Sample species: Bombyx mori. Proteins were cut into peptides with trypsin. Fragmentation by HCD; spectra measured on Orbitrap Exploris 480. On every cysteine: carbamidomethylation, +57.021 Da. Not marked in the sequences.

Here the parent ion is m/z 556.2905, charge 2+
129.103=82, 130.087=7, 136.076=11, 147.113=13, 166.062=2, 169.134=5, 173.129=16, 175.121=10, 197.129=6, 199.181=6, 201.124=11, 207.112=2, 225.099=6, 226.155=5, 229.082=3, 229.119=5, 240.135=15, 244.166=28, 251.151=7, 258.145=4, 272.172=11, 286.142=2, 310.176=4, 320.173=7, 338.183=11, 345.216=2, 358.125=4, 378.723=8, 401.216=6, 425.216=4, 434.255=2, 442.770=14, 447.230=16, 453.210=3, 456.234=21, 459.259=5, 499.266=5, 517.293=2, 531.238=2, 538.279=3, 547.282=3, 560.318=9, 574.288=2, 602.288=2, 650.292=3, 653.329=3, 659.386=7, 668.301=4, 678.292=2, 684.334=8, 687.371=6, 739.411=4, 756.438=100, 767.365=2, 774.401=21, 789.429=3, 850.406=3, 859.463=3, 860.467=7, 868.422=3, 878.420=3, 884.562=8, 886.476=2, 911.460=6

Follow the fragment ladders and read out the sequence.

Charge 2+ and m/z 556.2905 put the neutral mass of the precursor at 1110.566 Da.

y ladder (C-terminus first), start = water + proton (19.018):
y1 147.113: +128.095 = K
y2 244.166: +97.053 = P
y3 345.216: +101.050 = T
y4 459.259: +114.043 = N
y5 574.288: +115.029 = D
y6 687.371: +113.083 = L/I
y7 774.401: +87.030 = S
y8 911.460: +137.059 = H
Beyond the last y ion, up to the whole peptide (MH+): 200.11 = a mass that would fit L/I + S, or T + V

b series, read from the N-terminus, starting from a proton (1.007):
b2 201.124: +200.117 = a mass that would fit L/I + S, or T + V
b3 338.183: +137.059 = H
b4 425.216: +87.033 = S
b6 653.329: +228.113 = a mass that would fit D + L/I, or E + V, or M + P
b7 767.365: +114.036 = N
b8 868.422: +101.057 = T
Delta mass, final b ion to full peptide (MH+ minus water): 225.14 = a mass that would fit K + P

Reading, N- to C-terminus: <200.117>HSLDNTPK (unresolved stretches are given as masses). L stands for leucine or isoleucine, which have the same mass.

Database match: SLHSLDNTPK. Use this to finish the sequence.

200.117: SL, 200.116 by calculation
Total: 1110.567 Da calculated, 1110.566 Da from the precursor.

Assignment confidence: 99%
Peak annotations:
129.103	y1-H2O
130.087	y1-NH3
147.113	y1
173.129	a2
201.124	b2
226.155	y2-H2O
244.166	y2
320.173	b3-H2O
338.183	b3
345.216	y3
425.216	b4
447.230	y8-H2O 2+
453.210	internal-HSLD
456.234	y8 2+
459.259	y4
547.282	precursor-H2O 2+
574.288	y5
653.329	b6
687.371	y6
767.365	b7
774.401	y7
850.406	b8-H2O
868.422	b8
911.460	y8